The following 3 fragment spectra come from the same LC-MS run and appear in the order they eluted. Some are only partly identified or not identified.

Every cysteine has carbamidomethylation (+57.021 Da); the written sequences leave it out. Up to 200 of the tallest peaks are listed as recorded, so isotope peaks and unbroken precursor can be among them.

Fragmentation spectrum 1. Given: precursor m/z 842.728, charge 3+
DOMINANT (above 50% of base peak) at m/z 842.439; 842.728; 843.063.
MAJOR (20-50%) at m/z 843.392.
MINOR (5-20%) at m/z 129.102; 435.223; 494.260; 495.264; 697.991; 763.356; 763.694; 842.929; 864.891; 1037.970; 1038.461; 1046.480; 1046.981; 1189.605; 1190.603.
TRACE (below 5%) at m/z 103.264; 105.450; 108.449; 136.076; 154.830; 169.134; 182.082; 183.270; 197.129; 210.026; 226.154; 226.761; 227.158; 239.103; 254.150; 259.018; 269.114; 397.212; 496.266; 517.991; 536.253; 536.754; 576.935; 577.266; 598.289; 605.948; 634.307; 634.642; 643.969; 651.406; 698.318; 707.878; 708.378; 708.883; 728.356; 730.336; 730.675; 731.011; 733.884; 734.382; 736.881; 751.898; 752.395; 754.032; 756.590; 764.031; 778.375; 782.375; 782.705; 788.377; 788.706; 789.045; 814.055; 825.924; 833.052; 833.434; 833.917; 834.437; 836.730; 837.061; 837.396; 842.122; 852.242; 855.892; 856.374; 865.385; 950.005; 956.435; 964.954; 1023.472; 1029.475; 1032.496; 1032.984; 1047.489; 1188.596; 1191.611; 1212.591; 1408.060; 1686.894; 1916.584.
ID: SGPGGGSRGRSDRGSGQGDSLYPVGY - 60%; another sequence or form - 40%
Annotated peaks: y1 +Y (182.082) | y2 +G (239.103) | y4 +PV (435.223) | y5 +Y (598.289) | y14^2 (728.356) | b12^2 (536.253) | b19^2 (864.891) | b21^2 +SL (964.954) | b22^2 +Y (1046.480) | b14-NH3^2 (634.307) | b19-H2O^2 (855.892) | b19-NH3^2 (856.374) | b21-NH3^2 (956.435) | b22-NH3^2 (1037.970) | precursor-H2O^3 (836.730) | precursor^3 (842.728) | internal-PVG (254.150) | Y immonium (136.076) | b12^2 iso1 (536.754) | precursor-H2O^3 iso1 (837.061) | precursor-H2O^3 iso2 (837.396) | precursor^3 iso1 (843.063) | precursor^3 iso2 (843.392) | b19^2 iso1 (865.385) | b22^2 iso1 (1046.981) | b22^2 iso2 (1047.489)

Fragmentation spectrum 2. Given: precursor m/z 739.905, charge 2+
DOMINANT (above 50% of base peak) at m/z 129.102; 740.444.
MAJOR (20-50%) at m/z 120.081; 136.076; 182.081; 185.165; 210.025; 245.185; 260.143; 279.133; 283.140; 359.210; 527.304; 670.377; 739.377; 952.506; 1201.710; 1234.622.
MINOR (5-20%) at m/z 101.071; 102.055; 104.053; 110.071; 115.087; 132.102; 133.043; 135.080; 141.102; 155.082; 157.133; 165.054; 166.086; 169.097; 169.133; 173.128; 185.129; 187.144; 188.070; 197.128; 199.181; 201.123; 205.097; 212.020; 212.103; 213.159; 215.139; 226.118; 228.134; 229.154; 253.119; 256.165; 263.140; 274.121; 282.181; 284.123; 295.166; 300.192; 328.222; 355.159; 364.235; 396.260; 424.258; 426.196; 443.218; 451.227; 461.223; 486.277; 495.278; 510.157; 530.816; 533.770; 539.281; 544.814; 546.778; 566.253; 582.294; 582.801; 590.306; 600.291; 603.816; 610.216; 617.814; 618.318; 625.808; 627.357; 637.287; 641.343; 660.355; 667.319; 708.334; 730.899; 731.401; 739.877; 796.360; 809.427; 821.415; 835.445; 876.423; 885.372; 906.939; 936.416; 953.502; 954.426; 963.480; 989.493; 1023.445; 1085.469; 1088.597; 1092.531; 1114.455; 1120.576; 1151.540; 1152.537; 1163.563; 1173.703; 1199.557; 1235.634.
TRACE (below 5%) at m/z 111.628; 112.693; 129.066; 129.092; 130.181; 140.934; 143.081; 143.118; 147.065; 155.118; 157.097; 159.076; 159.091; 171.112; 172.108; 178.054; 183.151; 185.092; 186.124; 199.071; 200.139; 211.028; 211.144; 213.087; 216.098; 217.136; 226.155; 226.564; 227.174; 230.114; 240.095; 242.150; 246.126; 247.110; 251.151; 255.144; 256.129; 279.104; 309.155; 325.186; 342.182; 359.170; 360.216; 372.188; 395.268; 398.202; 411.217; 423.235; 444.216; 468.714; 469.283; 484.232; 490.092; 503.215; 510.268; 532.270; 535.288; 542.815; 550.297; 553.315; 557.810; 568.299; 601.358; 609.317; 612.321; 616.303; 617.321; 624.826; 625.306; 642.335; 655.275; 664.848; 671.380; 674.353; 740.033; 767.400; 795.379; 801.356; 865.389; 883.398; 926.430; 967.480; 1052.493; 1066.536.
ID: MKVPAPGQPGEAALL - 98%
Formula: C66H111N17O19S; Explained intensity: 27%; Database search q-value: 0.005; Stretches of unproven order: M1-K2, P4-A5, P6-Q8, P9-E11
Annotated peaks: y1 +L (132.102) | y2 +L (245.185) | y7 (670.377) | y10 +PGQ (952.506) | b2 +MK (260.143) | b3 +V (359.210) | b5 +PA (527.304) | b8 +PGQ (809.427) | b11^2 +PGE (546.778) | b12^2 +A (582.294) | b13 +A (1234.622) | b13^2 (617.814) | b14^2 +L (674.353) | y2-H2O (227.174) | b3-NH3 (342.182) | b5-NH3 (510.268) | precursor-H2O^2 (730.899) | internal-APG (226.118) | internal-AAL (256.165) | internal-PGQ (283.140) | internal-PGE (284.123) | internal-PGEA (355.159) | internal-KVPA (396.260) | internal-PGEAA (426.196) | internal-PAPGQ (451.227) | internal-PGEAAL (539.281) | internal-PGQPGE (566.253) | Q immonium (101.071) | E immonium (102.055) | M immonium (104.053) | b3 iso1 (360.216) | b12^2 iso1 (582.801) | b13^2 iso1 (618.318) | y7 iso1 (671.380) | precursor-H2O^2 iso1 (731.401) | y10 iso1 (953.502) | b13 iso1 (1235.634)

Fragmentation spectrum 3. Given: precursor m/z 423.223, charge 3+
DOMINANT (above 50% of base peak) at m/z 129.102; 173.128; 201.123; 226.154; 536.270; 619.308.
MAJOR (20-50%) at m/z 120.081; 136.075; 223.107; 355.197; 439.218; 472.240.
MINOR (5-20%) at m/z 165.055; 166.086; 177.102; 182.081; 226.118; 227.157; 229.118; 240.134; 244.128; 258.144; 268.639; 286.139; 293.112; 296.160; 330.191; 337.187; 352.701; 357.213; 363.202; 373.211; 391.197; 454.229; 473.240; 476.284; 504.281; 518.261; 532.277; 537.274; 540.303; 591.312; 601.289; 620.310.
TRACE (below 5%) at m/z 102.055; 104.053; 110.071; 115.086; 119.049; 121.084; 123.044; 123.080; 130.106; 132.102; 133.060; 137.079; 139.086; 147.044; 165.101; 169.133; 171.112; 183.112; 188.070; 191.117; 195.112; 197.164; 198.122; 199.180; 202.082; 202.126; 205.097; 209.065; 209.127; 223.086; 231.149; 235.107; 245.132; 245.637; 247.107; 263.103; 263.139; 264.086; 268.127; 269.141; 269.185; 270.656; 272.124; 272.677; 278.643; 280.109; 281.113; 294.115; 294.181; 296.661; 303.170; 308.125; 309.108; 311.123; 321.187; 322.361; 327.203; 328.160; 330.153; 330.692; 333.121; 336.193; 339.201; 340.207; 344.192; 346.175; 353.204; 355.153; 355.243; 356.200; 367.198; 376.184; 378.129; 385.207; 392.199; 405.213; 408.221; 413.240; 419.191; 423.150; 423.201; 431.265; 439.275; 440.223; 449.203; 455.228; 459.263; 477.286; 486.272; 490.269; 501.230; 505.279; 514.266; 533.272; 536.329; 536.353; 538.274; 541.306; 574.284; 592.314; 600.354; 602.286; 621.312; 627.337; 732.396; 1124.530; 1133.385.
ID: DLKDFLPKEY - 99%
Formula: C60H90N12O18; Explained intensity: 49%; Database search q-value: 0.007; Stretches of unproven order: D1-L2
Annotated peaks: y1 +Y (182.081) | y2 +E (311.123) | y3 +K (439.218) | y4 +P (536.270) | y4^2 (268.639) | b2 +DL (229.118) | b3 +K (357.213) | b4 +D (472.240) | b5 +F (619.308) | b6 +L (732.396) | y2-H2O (293.112) | y4-H2O (518.261) | b3-H2O (339.201) | b4-H2O (454.229) | a2 (201.123) | a5 (591.312) | internal-PKE-H2O (337.187) | internal-PKE (355.197) | internal-DFL (376.184) | internal-KDF (391.197) | internal-DFLP (473.240) | internal-LKDF (504.281) | E immonium (102.055) | F immonium (120.081) | Y immonium (136.075) | F immonium iso1 (121.084) | Y immonium iso1 (137.079) | a2 iso1 (202.126) | y4^2 iso1 (269.141) | y2-H2O iso1 (294.115) | b3-H2O iso1 (340.207) | internal-PKE iso1 (356.200) | internal-KDF iso1 (392.199) | y3 iso1 (440.223) | b4-H2O iso1 (455.228) | y4 iso1 (537.274) | y4 iso2 (538.274) | a5 iso1 (592.314) | b5 iso1 (620.310) | b5 iso2 (621.312)

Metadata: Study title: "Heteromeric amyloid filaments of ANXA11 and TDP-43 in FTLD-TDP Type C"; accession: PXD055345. The sample is from Homo sapiens. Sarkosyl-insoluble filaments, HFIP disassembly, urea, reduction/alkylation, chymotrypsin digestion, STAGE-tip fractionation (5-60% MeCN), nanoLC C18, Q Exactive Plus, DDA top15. Conditions of this sample: material: prefrontal cortex, sarkosyl-insoluble filament extract; clinical group: FTLD-TDP type C; extract: sarkosyl-insoluble, chymotrypsin digest; fraction: 4. Peptides were produced with chymotrypsin as the protease. MS2 spectra: HCD, acquired on Q Exactive Plus.